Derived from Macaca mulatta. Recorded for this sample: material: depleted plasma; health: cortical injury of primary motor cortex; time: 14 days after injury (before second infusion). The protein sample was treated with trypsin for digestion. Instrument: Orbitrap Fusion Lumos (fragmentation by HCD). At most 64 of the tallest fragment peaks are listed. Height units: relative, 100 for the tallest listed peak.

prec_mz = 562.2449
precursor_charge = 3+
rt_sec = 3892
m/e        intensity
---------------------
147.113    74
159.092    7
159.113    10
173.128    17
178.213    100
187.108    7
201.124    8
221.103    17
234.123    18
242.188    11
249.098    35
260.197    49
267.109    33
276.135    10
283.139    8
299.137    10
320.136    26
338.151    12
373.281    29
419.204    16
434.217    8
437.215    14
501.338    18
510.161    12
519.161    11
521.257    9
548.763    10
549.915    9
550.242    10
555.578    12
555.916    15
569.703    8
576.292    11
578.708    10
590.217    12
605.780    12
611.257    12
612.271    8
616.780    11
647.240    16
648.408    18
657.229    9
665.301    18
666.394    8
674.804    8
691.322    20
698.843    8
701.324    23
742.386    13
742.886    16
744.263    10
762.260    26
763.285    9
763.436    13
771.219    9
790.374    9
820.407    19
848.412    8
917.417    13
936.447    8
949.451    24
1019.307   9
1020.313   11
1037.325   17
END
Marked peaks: 147.113 = y1; 260.197 = y2; 373.281 = y3; 501.338 = y4; 648.408 = y5; 763.436 = y6; 267.109 = b2; 338.151 = b3; 437.215 = b4; 590.217 = b5; 647.240 = b6; 762.260 = b7; 1037.325 = b9; 519.161 = b9^2; 242.188 = y2-18; 665.301 = y11-18^2; 249.098 = b2-18; 320.136 = b3-18; 419.204 = b4-18; 744.263 = b7-18; 1019.307 = b9-18; 510.161 = b9-18^2; 276.135 = int. FQ; 1020.313 = b9-18 isotope
Proposed sequence: EHAVEGDC(cam)DFQLLK with an aluminium ion in place of three protons (+23.958 Da); the site is not settled
Probability: 90%
Other candidates: none found